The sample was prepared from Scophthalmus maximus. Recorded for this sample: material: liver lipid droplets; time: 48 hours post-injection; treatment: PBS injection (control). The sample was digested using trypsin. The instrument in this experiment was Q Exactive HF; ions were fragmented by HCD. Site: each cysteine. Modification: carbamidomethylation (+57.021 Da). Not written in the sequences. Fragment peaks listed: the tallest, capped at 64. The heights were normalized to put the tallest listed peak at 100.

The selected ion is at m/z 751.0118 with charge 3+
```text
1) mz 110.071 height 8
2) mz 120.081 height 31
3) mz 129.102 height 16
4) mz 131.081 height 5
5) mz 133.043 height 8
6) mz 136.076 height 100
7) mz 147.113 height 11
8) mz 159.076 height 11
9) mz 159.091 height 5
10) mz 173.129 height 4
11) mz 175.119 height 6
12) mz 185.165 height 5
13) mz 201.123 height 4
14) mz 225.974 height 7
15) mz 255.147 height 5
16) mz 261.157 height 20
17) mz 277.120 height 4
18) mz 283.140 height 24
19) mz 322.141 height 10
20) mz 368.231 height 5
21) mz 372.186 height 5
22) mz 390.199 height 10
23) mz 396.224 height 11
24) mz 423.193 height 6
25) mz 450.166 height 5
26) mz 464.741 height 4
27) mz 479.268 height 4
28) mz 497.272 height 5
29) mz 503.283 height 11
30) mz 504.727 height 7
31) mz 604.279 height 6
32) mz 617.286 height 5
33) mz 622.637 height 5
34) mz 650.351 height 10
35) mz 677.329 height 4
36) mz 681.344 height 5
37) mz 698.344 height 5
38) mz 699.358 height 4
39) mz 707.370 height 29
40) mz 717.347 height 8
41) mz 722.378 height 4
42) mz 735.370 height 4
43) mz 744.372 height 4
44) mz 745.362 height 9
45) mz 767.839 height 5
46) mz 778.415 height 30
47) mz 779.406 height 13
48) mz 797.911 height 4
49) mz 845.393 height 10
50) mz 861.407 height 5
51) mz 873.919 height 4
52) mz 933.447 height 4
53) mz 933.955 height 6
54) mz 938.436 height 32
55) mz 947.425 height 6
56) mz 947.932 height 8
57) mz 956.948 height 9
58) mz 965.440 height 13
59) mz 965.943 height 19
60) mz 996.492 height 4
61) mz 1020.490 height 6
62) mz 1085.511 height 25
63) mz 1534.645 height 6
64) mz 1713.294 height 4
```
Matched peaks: y1 +K (147.11) | y3 +GG (261.16) | y3²⁺ (131.08) | y4 +E (390.20) | y5 +L (503.28) | y6 +F (650.35) | y7 +G (707.37) | y8 +A (778.42) | y9 +C (938.44) | y10 +F (1085.51) | y14 (1534.65) | y14²⁺ (767.84) | y18²⁺ (965.44) | b2 +SA (159.08) | b3 +Y (322.14) | b6 +PGQ (604.28) | b7 +I (717.35) | y1-H2O (129.10) | y4-H2O (372.19) | y18-CH4SO²⁺ (933.45) | y18-NH3²⁺ (956.95) | b7-H2O (699.36) | int. PGQ (283.14) | int. PGQI (396.22) | int. TSNM[Oxidation] (450.17) | int. PGQIT (497.27) | imm(F) (120.08) | imm(C(cam)) (133.04) | imm(Y) (136.08) | y18-CH4SO²⁺ M+1 (933.96) | y18²⁺ M+1 (965.94)
Putative IDs: {"SAYPGQITSNM[Oxidation]FCAGFLEGGK": "confident, 99%"}
Elemental formula: C98H147N25O32S2 | Monoisotopic mass: 2250.0085 Da | Share of listed intensity explained: 73% | Bond coverage: 13 of 20 | Precursor neutral mass: 2250.014 Da | Order taken from the database: S1-A2, P4-Q6, T8-M11